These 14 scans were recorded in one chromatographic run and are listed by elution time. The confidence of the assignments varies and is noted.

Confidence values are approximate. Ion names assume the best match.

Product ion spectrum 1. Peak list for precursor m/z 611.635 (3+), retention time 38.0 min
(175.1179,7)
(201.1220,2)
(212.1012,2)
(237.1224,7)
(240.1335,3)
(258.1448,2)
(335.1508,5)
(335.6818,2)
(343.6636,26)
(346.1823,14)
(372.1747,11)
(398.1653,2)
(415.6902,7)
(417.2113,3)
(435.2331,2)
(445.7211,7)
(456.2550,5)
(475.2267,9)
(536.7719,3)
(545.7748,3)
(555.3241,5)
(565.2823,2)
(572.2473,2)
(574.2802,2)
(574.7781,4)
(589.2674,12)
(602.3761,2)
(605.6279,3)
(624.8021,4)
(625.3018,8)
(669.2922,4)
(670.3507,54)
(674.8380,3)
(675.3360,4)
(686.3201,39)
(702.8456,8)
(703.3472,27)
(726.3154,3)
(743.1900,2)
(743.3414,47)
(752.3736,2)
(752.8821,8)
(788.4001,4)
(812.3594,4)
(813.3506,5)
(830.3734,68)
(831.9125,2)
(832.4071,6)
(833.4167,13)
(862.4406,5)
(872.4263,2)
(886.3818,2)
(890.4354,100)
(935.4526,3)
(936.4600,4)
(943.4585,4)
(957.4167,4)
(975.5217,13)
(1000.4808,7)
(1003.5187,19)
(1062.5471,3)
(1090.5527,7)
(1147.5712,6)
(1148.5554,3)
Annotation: 175.12 [y1 +R], 346.18 [y3 +GN], 475.23 [y4 +E], 589.27 [y5 +N], 686.32 [y6 +P], 343.66 [y6 2+], 743.34 [y7 +G], 372.17 [y7 2+], 830.37 [y8 +S], 415.69 [y8 2+], 943.46 [y9 +L], 1000.48 [y10 +G], 456.26 [b3 +[+57.0215]-RLE], 555.32 [b4 +V], 670.35 [b5 +D], 335.68 [b5 2+], 833.42 [b6 +Y], 417.21 [b6 2+], 890.44 [b7 +G], 445.72 [b7 2+], 1003.52 [b8 +L], 1090.55 [b9 +S], 545.77 [b9 2+], 1147.57 [b10 +G], 669.29 [y6-NH3], 335.15 [y6-NH3 2+], 726.32 [y7-NH3], 812.36 [y8-H2O], 813.35 [y8-NH3], 872.43 [b7-H2O], 536.77 [b9-H2O 2+], 565.28 [b10-H2O 2+], 862.44 [a7], 975.52 [a8], 605.63 [parent-H2O 3+], 201.12 [internal LS], 212.10 [internal PN], 240.13 [internal GLS-H2O], 258.14 [internal GLS], 398.17 [internal GPNE]
Sequence: [+57.0215]-RLEVDYGLSGPNEGNR (uncertain); alternatively RLE[+57.0215]VDYGLSGPNEGNR (outside chance)
The site of the modification is ambiguous.

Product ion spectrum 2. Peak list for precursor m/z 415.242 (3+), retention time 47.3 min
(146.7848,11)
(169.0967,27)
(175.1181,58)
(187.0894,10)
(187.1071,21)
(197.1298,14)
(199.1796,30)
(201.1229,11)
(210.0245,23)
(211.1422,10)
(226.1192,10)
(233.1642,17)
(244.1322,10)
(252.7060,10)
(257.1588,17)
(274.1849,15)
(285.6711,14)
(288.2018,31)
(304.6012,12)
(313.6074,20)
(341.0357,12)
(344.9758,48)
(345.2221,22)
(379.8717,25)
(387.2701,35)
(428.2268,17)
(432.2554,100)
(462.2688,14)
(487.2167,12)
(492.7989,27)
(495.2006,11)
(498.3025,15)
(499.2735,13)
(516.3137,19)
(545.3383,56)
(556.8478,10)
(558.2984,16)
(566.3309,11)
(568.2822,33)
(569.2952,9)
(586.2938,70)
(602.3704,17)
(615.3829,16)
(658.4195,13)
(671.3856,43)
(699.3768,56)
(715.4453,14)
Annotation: 175.12 [y1 +R], 274.18 [y2 +V], 345.22 [y3 +A], 432.26 [y4 +S], 545.34 [y5 +L], 658.42 [y6 +I], 428.23 [b3 +[+57.0215]-RVD], 586.29 [b5 +AS], 699.38 [b6 +I], 257.16 [y2-NH3], 568.28 [b5-H2O], 558.30 [a5], 671.39 [a6], 201.12 [internal SI]
Sequence: [+57.0215]-RVDASILSAVR (uncertain); alternatively RVD[+57.0215]ASILSAVR (outside chance)
The site of the modification is ambiguous.

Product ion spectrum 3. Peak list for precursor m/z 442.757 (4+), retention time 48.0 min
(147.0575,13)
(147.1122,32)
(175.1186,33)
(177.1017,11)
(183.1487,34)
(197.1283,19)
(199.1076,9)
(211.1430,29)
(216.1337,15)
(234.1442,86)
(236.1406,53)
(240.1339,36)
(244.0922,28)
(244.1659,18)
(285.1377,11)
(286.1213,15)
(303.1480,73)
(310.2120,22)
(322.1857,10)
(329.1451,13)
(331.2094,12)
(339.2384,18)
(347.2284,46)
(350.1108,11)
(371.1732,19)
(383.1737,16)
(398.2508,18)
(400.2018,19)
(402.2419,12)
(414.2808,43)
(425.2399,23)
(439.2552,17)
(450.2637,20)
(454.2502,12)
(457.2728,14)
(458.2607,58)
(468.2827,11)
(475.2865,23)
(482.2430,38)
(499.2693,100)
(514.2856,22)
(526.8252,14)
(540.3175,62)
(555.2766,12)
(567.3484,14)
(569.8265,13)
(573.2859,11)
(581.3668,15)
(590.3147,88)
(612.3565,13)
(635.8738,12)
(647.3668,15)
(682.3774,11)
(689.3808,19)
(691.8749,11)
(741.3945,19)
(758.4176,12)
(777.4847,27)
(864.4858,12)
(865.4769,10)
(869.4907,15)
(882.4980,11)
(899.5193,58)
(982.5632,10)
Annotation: 147.11 [y1 +K], 234.14 [y2 +S], 347.23 [y3 +L], 475.29 [y4 +Q], 590.31 [y5 +D], 689.38 [y6 +V], 899.52 [y8 +PL], 450.26 [y8 2+], 303.15 [b2 +[+43.0058]-KM], 400.20 [b3 +P], 499.27 [b4 +V], 612.36 [b5 +L], 741.39 [b6 +E], 869.49 [b7 +K], 540.32 [b9 2+ +PL], 647.37 [b11 2+ +VD], 216.13 [y2-H2O], 457.27 [y4-H2O], 458.26 [y4-NH3], 573.29 [y5-NH3], 882.50 [y8-NH3], 569.83 [y10-H2O 2+], 285.14 [b2-H2O], 286.12 [b2-NH3], 383.17 [b3-NH3], 482.24 [b4-NH3], 183.15 [internal PL-CO], 197.13 [internal PV], 211.14 [internal PL], 244.09 [internal DQ], 310.21 [internal PVL], 339.24 [internal KPL], 425.24 [internal PLVD], 439.26 [internal PVLE], 468.28 [internal LEKP], 567.35 [internal PVLEK]
Sequence: [+43.0058]-KMPVLEKPLVDQLSK (probable)

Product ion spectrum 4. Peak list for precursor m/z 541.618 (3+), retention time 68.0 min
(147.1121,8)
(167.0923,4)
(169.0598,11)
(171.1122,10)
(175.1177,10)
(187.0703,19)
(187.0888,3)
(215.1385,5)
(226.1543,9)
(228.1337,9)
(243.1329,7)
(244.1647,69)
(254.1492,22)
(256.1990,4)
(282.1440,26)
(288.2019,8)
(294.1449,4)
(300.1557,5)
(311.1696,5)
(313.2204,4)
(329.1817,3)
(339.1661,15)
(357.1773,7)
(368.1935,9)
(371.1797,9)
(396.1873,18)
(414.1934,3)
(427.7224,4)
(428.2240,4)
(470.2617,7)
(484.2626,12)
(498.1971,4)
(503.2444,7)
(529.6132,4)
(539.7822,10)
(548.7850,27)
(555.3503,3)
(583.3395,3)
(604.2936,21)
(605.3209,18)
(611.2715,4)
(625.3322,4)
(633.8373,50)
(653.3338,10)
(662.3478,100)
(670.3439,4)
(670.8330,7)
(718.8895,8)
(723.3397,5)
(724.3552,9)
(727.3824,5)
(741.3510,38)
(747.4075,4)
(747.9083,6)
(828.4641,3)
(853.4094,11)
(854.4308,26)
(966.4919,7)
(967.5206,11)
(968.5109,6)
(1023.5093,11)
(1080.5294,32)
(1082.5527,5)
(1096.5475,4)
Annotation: 147.11 [y1 +K], 244.16 [y2 +P], 503.24 [y4 +SD[+57.0215]], 604.29 [y5 +T], 741.35 [y6 +H], 371.18 [y6 2+], 854.43 [y7 +L], 427.72 [y7 2+], 967.52 [y8 +L], 484.26 [y8 2+], 548.79 [y9 2+ +E], 605.32 [y10 2+ +L], 633.84 [y11 2+ +G], 662.35 [y12 2+ +G], 718.89 [y13 2+ +L], 747.41 [y14 2+ +G], 187.07 [b2 +EG], 300.16 [b3 +L], 357.18 [b4 +G], 414.19 [b5 +G], 226.15 [y2-H2O], 723.34 [y6-H2O], 539.78 [y9-H2O 2+], 653.33 [y12-H2O 2+], 169.06 [b2-H2O], 282.14 [b3-H2O], 339.17 [b4-H2O], 396.19 [b5-H2O], 329.18 [a4], 171.11 [internal GL], 215.14 [internal LE-CO], 228.13 [internal GLG], 243.13 [internal LE], 498.20 [internal HTSD[+57.0215]], 747.91 [y14 2+ M+1]
Sequence: EGLGGLELLHTSD[+57.0215]PK (favoured)

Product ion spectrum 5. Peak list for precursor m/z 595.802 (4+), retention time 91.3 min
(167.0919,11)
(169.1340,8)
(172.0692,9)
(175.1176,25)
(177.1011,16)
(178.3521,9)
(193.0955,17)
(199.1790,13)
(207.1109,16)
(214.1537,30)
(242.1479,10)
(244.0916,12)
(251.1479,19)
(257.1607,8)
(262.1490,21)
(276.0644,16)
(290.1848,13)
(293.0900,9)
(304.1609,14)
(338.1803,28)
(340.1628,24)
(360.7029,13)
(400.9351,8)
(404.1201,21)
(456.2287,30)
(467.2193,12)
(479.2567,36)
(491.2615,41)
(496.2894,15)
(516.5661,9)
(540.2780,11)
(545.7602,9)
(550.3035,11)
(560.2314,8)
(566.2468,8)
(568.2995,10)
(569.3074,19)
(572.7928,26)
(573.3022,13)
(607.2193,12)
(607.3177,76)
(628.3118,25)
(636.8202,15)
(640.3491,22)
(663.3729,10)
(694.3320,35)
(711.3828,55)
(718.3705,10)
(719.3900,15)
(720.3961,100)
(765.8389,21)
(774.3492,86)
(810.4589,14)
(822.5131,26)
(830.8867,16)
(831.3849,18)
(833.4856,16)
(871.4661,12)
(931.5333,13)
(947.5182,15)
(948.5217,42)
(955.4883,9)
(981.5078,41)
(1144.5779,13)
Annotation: 175.12 [y1 +R], 262.15 [y2 +S], 456.23 [y3 +H[+57.0215]], 569.31 [y4 +L], 640.35 [y5 +A], 711.38 [y6 +A], 810.46 [y7 +V], 981.51 [y9 +GN], 491.26 [y9 2+], 1144.58 [y10 +Y], 572.79 [y10 2+], 636.82 [y11 2+ +Q], 694.33 [y12 2+ +D], 774.35 [y13 2+ +C[+57.0215]], 516.57 [y13 3+], 830.89 [y14 2+ +L], 251.15 [b2 +HL], 479.26 [b4 +EV], 607.32 [b5 +Q], 304.16 [b5 2+], 720.40 [b6 +L], 360.70 [b6 2+], 833.49 [b7 +L], 628.31 [y11-NH3 2+], 765.84 [y13-NH3 2+], 545.76 [b9-H2O 2+], 172.07 [internal GN], 214.15 [internal QL-CO], 242.15 [internal QL], 244.09 [internal DQ], 276.06 [internal C[+57.0215]D], 404.12 [internal C[+57.0215]DQ], 831.38 [y14 2+ M+1]
Sequence: HLEVQLLC[+57.0215]DQYGNVAALH[+57.0215]SR (probable)

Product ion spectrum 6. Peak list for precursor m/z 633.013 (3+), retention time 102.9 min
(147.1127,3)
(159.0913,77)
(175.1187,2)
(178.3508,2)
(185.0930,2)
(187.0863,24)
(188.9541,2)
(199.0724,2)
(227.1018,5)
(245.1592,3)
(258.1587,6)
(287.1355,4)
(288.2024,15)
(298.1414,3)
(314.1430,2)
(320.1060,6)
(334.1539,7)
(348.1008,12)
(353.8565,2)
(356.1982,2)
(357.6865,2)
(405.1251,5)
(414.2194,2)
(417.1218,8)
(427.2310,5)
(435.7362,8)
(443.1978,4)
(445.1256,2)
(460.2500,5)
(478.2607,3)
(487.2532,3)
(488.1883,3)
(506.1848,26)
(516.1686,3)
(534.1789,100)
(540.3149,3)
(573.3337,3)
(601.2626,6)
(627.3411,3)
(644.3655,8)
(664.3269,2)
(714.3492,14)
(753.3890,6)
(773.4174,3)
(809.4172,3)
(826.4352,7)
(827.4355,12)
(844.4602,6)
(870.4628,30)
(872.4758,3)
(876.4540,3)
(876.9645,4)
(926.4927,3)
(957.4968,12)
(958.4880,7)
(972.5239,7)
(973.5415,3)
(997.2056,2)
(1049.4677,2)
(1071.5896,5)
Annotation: 175.12 [y1 +R], 288.20 [y2 +L], 460.25 [y4 +GD], 573.33 [y5 +I], 644.37 [y6 +A], 773.42 [y7 +E], 870.46 [y8 +P], 435.74 [y8 2+], 957.50 [y9 +S], 356.20 [b3 +LNQ], 427.23 [b4 +A], 540.31 [b5 +I], 826.44 [b8 +TGQ], 627.34 [y6-NH3], 809.42 [b8-NH3], 287.14 [internal TGQ], 298.14 [internal PEA], 314.14 [internal NQA], 827.44 [b8 M+1]
Sequence: LNQAITGQISPEAIGDLR as its M+1 isotope (secure)

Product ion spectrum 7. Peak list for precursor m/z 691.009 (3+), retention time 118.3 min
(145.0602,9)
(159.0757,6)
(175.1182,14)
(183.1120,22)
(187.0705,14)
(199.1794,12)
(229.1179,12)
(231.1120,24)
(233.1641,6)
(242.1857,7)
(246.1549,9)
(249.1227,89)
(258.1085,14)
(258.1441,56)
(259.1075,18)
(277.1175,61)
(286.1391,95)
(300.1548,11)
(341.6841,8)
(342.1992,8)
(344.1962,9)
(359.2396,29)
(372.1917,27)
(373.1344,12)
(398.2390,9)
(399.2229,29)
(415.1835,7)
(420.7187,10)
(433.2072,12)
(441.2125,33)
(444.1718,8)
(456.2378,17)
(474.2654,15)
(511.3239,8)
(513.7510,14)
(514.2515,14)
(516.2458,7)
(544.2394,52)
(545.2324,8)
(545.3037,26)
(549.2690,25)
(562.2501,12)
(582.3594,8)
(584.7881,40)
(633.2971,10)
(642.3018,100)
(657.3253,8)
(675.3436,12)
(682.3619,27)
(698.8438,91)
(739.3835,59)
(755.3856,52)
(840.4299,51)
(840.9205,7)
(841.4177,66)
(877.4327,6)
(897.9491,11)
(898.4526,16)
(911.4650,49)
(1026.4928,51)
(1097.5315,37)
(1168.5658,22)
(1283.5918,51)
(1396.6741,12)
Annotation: 175.12 [y1 +R], 246.15 [y2 +A], 359.24 [y3 +I], 474.27 [y4 +D], 545.30 [y5 +A], 682.36 [y6 +H], 341.68 [y6 2+], 739.38 [y7 +G], 840.43 [y8 +T], 420.72 [y8 2+], 911.47 [y9 +A], 456.24 [y9 2+], 1026.49 [y10 +D], 513.75 [y10 2+], 1097.53 [y11 +A], 549.27 [y11 2+], 1168.57 [y12 +A], 584.79 [y12 2+], 1283.59 [y13 +D], 642.30 [y13 2+], 1396.67 [y14 +I], 698.84 [y14 2+], 755.39 [y15 2+ +L], 897.95 [y17 2+ +LD[+57.0215]], 277.12 [b2 +EF], 562.25 [b4 +LD[+57.0215]], 633.30 [y13-H2O 2+], 259.11 [b2-H2O], 372.19 [b3-H2O], 544.24 [b4-H2O], 657.33 [b5-H2O], 249.12 [a2], 159.08 [internal TG], 187.07 [internal DA], 229.12 [internal ID], 258.11 [internal DAA], 258.14 [internal LD[+57.0215]-CO], 286.14 [internal LD[+57.0215]], 300.15 [internal IDA], 342.20 [internal LID], 373.13 [internal DAAD], 399.22 [internal LD[+57.0215]L], 433.21 [internal FLD[+57.0215]], 514.25 [internal D[+57.0215]LID], 898.45 [y17 2+ M+1]
Sequence: EFLD[+57.0215]LIDAADATGHADIAR (favoured)

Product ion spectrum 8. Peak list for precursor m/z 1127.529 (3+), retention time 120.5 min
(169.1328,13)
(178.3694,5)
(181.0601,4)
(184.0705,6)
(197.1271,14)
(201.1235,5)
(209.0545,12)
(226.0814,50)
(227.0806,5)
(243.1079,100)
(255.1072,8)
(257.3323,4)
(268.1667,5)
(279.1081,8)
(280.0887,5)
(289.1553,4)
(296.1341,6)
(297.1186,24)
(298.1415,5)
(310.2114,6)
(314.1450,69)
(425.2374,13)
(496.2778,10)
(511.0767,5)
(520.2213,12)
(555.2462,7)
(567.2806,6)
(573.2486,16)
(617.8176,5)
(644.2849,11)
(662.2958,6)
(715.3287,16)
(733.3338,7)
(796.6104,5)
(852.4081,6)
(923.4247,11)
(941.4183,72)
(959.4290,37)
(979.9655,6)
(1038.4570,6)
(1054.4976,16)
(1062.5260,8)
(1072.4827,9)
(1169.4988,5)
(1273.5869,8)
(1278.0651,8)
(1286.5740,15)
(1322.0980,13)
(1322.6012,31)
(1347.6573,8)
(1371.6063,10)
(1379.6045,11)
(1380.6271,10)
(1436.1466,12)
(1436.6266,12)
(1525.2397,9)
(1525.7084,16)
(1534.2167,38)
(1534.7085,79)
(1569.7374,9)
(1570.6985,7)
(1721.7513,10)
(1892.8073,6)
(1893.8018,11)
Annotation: 520.22 [y4], 296.13 [y5 2+ +A], 662.30 [y6 +A], 733.33 [y7 +A], 959.43 [y9 +PE], 1273.59 [y12 +SNL], 1892.81 [y19], 1286.57 [y25 2+], 1322.10 [y26 2+ +A], 1379.60 [y27 2+ +D], 1436.15 [y28 2+ +L], 1534.22 [y30 2+ +PV], 1569.74 [y31 2+ +A], 243.11 [b2 +NQ], 314.15 [b3 +A], 1054.50 [b21 2+], 573.25 [y5-H2O], 644.28 [y6-H2O], 715.33 [y7-H2O], 941.42 [y9-H2O], 1721.75 [y17-NH3], 1278.07 [y25-NH3 2+], 1525.71 [y30-NH3 2+], 226.08 [b2-NH3], 297.12 [b3-NH3], 923.42 [b18-NH3 2+], 169.13 [internal PV-CO], 197.13 [internal PV], 268.17 [internal APV], 298.14 [internal PEA], 310.21 [internal PVL], 425.24 [internal PVLD], 496.28 [internal PVLDA], 1322.60 [y26 2+ M+1], 1534.71 [y30 2+ M+1], 1893.80 [y19 M+1]
Sequence: NQAPVLDAPFANHLGN[-17.0265]GYSASSNLPEAAADEEK (outside chance); alternatively NQAPVLDAPFAN[-17.0265]HLGNGYSASSNLPEAAADEEK (outside chance)
The site of the modification is ambiguous.

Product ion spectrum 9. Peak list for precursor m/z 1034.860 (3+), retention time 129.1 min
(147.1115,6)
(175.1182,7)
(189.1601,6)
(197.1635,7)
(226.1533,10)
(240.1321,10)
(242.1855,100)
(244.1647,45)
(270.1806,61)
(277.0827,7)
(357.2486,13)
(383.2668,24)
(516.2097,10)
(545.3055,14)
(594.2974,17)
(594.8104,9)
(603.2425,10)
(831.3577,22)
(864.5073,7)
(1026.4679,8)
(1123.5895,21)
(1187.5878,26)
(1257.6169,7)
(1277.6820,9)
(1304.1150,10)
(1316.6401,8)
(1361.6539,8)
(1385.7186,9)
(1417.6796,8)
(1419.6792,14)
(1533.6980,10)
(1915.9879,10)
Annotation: 147.11 [y1 +K], 244.16 [y2 +P], 357.25 [y3 +I], 1187.59 [y11], 594.30 [y11 2+], 1316.64 [y12 +E], 270.18 [b2 +[+57.0215]-VI], 383.27 [b3 +I], 864.51 [b7], 1277.68 [b11], 1915.99 [b16], 226.15 [y2-H2O], 1123.59 [y11-CH4SO], 242.19 [a2], 240.13 [internal PAA], 277.08 [internal M[+15.9949]E], 516.21 [internal PAAM[+15.9949]E], 603.24 [internal PAAM[+15.9949]ES]
Sequence: [+57.0215]-VIINPNRPSTQTNFFEPAAM[+15.9949]ESIDIPK (uncertain)

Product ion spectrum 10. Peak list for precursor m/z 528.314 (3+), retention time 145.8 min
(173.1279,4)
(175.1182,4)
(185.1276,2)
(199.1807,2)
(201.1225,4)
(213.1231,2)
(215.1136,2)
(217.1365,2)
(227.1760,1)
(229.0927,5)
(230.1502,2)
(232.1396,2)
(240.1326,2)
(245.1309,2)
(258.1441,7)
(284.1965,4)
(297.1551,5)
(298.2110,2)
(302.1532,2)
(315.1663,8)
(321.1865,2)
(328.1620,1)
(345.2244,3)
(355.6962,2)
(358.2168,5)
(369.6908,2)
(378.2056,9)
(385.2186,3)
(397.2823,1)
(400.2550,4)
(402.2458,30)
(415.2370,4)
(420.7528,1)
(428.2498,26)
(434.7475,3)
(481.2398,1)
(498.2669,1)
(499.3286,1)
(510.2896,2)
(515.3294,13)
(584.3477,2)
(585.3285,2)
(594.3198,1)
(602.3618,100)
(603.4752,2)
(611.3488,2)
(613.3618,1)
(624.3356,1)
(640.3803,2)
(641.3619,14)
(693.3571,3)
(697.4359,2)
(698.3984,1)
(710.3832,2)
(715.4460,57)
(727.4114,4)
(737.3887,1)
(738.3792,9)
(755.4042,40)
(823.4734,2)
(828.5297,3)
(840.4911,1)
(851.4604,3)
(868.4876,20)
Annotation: 175.12 [y1 +R], 232.14 [y2 +G], 345.22 [y3 +L], 402.25 [y4 +G], 515.33 [y5 +I], 602.36 [y6 +S], 715.45 [y7 +I], 828.53 [y8 +L], 258.14 [b2 +[+57.0215]-LS], 315.17 [b3 +G], 428.25 [b4 +L], 641.36 [b6 +VN], 755.40 [b7 +N], 868.49 [b8 +L], 215.11 [y2-NH3], 385.22 [y4-NH3], 584.35 [y6-H2O], 697.44 [y7-H2O], 698.40 [y14-NH3 2+], 240.13 [b2-H2O], 297.16 [b3-H2O], 624.34 [b6-NH3], 737.39 [b7-H2O], 738.38 [b7-NH3], 851.46 [b8-NH3], 230.15 [a2], 400.26 [a4], 613.36 [a6], 727.41 [a7], 840.49 [a8], 173.13 [internal IS-CO], 199.18 [internal LI-CO], 201.12 [internal IS], 227.18 [internal LI], 229.09 [internal NN], 284.20 [internal IGL], 328.16 [internal VNN]
Sequence: [+57.0215]-LSGLVNNLISIGLGR (favoured)

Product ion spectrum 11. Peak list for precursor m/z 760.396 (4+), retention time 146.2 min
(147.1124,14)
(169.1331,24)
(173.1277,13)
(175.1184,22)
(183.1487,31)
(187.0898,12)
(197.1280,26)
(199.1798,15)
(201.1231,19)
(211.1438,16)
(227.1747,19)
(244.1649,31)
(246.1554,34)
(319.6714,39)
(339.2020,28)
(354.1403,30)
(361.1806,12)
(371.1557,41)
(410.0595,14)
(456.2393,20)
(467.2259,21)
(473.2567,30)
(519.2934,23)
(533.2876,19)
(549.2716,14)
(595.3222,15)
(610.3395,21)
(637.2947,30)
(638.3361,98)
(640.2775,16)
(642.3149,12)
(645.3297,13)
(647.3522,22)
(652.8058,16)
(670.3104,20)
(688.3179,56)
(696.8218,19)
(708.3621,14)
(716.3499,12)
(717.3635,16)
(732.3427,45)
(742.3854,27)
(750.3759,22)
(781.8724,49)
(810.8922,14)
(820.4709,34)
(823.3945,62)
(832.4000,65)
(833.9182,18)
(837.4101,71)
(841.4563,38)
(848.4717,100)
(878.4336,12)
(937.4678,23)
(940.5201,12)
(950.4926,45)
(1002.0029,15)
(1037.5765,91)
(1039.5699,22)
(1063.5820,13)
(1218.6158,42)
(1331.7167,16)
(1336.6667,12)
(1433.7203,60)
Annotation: 147.11 [y1 +K], 244.16 [y2 +P], 595.32 [y5 +FGF], 742.39 [y6 +F], 841.46 [y7 +V], 940.52 [y8 +V], 1037.58 [y9 +P], 519.29 [y9 2+], 354.14 [b3 +SEH], 467.23 [b4 +I], 640.28 [b11 2+], 696.82 [b12 2+ +L], 732.34 [b13 2+ +A], 781.87 [b14 2+ +V], 832.40 [b15 2+ +T], 937.47 [b17 2+ +PL], 823.39 [b15-H2O 2+], 339.20 [internal PLQ], 647.35 [internal PVVFFG]
Sequence: SEHISSDTEVH[+57.0215]LAVTPLQPVVFFGFPK (uncertain); alternatively SEHISSDTE[+57.0215]VHLAVTPLQPVVFFGFPK (outside chance); alternatively SEHISSD[+57.0215]TEVHLAVTPLQPVVFFGFPK (outside chance)
The site of the modification is ambiguous.

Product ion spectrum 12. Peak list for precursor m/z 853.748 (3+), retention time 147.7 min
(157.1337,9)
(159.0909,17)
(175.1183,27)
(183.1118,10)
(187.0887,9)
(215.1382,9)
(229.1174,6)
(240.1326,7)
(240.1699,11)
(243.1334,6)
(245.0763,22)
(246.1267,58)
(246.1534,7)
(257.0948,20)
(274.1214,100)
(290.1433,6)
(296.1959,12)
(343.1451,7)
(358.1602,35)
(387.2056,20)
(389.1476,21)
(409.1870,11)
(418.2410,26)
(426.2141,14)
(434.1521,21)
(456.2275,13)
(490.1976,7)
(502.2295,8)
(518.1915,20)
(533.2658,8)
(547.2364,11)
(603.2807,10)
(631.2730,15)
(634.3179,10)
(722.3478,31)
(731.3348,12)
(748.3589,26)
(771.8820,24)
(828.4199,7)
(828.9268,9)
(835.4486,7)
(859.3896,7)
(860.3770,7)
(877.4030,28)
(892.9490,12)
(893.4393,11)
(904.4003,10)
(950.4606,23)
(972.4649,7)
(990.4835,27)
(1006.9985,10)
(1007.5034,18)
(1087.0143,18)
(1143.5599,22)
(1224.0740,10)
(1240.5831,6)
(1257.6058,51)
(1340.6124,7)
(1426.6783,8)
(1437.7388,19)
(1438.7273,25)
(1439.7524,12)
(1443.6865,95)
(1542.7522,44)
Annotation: 175.12 [y1 +R], 290.14 [y2 +D], 418.24 [y3 +K], 533.27 [y4 +D], 634.32 [y5 +T], 748.36 [y6 +N], 877.40 [y7 +E], 990.48 [y8 +L], 1257.61 [y11 +N[-17.0265]GL], 1443.69 [y12 +W], 722.35 [y12 2+], 1542.75 [y13 +V], 771.88 [y13 2+], 828.42 [y14 2+ +I], 892.95 [y15 2+ +E], 950.46 [y16 2+ +D], 1007.00 [y17 2+ +L], 1087.01 [y18 2+ +C[+57.0215]], 1143.56 [y19 2+ +L], 274.12 [b2 +IC[+57.0215]], 387.21 [b3 +L], 547.24 [b4 +C[+57.0215]], 904.40 [b7 +LDE], 731.33 [y6-NH3], 859.39 [y7-H2O], 860.38 [y7-NH3], 972.46 [y8-H2O], 1240.58 [y11-NH3], 246.13 [a2], 215.14 [internal EI-CO], 229.12 [internal LD], 243.13 [internal EI], 245.08 [internal DE], 358.16 [internal LDE], 389.15 [internal C[+57.0215]LD], 434.15 [internal C[+57.0215]LC[+57.0215]], 502.23 [internal LC[+57.0215]LD], 518.19 [internal C[+57.0215]LDE], 159.09 [Imm-W], 828.93 [y14 2+ M+1], 1007.50 [y17 2+ M+1]
Sequence: IC[+57.0215]LC[+57.0215]LDEIVWN[-17.0265]GLLENTDKDR (uncertain)

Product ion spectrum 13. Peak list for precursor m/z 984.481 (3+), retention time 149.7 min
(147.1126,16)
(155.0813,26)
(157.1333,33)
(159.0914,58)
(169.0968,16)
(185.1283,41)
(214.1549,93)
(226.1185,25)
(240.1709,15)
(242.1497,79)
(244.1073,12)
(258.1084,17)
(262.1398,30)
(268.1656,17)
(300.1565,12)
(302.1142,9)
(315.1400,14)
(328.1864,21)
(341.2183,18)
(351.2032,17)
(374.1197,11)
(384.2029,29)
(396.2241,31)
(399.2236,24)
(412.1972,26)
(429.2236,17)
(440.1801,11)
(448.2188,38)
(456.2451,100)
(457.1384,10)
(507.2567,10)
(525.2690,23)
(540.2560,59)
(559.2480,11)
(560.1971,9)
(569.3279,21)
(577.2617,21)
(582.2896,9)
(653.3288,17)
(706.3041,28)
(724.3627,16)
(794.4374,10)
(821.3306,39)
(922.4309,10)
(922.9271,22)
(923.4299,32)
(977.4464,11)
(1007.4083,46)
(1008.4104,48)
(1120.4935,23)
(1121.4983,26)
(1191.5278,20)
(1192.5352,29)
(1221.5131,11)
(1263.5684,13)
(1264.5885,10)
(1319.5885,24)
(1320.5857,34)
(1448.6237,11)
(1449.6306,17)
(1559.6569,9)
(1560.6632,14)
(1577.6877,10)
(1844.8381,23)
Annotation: 147.11 [y1 +K], 262.14 [y2 +D], 448.22 [y3 +W], 577.26 [y4 +E], 706.30 [y5 +E], 821.33 [y6 +D], 1007.41 [y7 +W], 1120.49 [y8 +L], 1191.53 [y9 +A], 1319.59 [y11 +GA], 1448.62 [y12 +E], 922.43 [y16 2+], 242.15 [b2 +[+57.0215]-AL], 341.22 [b3 +V], 456.25 [b4 +D], 569.33 [b5 +L], 794.44 [b8 +PAG], 559.25 [y4-H2O], 1559.66 [y13-NH3], 977.45 [y17-H2O 2+], 214.15 [a2], 155.08 [internal PG], 157.13 [internal AL-CO], 169.10 [internal PA], 185.13 [internal AL], 226.12 [internal QP], 244.11 [internal GW], 258.11 [internal QE], 268.17 [internal PGI], 302.11 [internal WD], 328.19 [internal LVD], 374.12 [internal DEE], 396.22 [internal QPGI], 412.20 [internal WQP], 525.27 [internal PGIQE], 540.26 [internal PAGWQ], 560.20 [internal WDEE], 582.29 [internal PGIQEG], 159.09 [Imm-W], 1008.41 [y7 M+1], 1121.50 [y8 M+1], 1192.54 [y9 M+1], 1320.59 [y11 M+1], 1449.63 [y12 M+1], 1560.66 [y13-NH3 M+1]
Sequence: [+57.0215]-ALVDLPAGWQPGIQEGAALWDEEWDK (favoured)

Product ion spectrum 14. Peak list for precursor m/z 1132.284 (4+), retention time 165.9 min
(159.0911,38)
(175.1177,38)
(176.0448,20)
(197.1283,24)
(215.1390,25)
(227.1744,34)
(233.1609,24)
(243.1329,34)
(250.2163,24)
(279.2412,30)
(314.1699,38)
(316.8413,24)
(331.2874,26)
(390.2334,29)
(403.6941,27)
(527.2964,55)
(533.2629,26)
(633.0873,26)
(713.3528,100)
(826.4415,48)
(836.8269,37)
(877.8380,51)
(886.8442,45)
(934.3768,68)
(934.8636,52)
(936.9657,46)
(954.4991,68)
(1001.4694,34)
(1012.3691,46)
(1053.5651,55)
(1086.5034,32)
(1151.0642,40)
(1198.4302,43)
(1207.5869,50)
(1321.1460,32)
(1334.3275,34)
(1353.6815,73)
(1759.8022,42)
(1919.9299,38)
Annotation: 390.23 [y4], 527.30 [y5 +H], 713.35 [y7 +AD], 826.44 [y8 +I], 954.50 [y9 +Q], 1053.57 [y10 +V], 1353.68 [y12 +NW], 936.97 [y16 2+], 1001.47 [y17 2+ +E], 1151.06 [y20 2+ +EAV], 1207.59 [y21 2+ +L], 1012.37 [b9], 1198.43 [b10 +W], 197.13 [internal TL-H2O], 215.14 [internal TL], 227.17 [internal LL], 243.13 [internal LE], 314.17 [internal LEA], 159.09 [Imm-W]
Sequence: FYGDQDGDNWTDQETLLLLEAVELYNENWVQIADHVGSK as its M+1 isotope (probable)

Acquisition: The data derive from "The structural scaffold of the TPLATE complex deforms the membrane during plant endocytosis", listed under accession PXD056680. The sample originates from Arabidopsis thaliana. Protease: trypsin.